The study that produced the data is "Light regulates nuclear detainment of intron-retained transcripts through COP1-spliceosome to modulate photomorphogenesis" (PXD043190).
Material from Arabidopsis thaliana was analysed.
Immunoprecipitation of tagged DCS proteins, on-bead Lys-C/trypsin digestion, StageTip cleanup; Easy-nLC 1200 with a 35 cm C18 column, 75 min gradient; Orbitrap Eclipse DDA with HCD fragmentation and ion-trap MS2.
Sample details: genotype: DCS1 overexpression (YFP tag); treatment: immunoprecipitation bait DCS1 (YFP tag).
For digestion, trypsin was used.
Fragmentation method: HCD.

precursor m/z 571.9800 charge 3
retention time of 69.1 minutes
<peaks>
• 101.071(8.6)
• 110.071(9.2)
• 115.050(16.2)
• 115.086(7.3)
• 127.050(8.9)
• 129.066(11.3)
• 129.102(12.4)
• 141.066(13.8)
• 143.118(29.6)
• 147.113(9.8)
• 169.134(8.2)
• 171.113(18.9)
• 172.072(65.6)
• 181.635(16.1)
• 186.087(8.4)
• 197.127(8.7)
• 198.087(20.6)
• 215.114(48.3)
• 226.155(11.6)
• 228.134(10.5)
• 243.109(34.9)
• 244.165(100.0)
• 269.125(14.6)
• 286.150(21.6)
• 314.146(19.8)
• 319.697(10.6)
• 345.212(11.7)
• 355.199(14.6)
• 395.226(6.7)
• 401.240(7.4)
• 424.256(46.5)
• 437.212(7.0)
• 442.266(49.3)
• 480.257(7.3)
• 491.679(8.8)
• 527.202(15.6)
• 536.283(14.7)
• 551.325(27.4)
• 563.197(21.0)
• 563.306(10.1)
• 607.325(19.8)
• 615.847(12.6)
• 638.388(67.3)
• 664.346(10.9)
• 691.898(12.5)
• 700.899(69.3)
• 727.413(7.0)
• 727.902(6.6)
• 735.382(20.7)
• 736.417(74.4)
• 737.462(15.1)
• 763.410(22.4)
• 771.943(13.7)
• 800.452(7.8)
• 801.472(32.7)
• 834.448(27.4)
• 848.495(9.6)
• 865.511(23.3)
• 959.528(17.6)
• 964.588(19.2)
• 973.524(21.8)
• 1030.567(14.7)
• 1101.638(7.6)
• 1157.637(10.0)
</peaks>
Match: GGGAAGLEHVQVPVPTPK - 0.99
Modifications: none | Precursor mass error: -1.6 ppm | Share of listed intensity explained: 72% | Bonds covered: 14 of 17 | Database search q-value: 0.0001 | Observed mass: 1712.918 Da | Specificity: one end was not made by the enzyme
Peak assignments:
244.165  y2
736.417  y14++
700.899  y13++
638.388  y6
172.072  b3
442.266  y4
215.114  a4
424.256  y4-H2O
243.109  b4
143.118  GL-CO internal
551.325  y10++
865.511  y8
286.150  a5
314.146  b5
964.588  y9
171.113  GL internal
115.050  b2
737.462  y7
771.943  y15++
615.847  y11++
691.898  y13-H2O++
129.102  y1-H2O
345.212  y3
226.155  y2-H2O
129.066  GA internal
319.697  y6++
228.134  VQ internal
147.113  y1
848.495  y8-NH3
110.071  Imm-H
197.127  VP internal
101.071  Imm-Q
186.087  GGA internal
169.134  VP-CO internal
800.452  y16++
1101.638  y10
437.212  GLEH internal
727.413  y14-H2O++
395.226  PVPT internal
727.902  y14-NH3++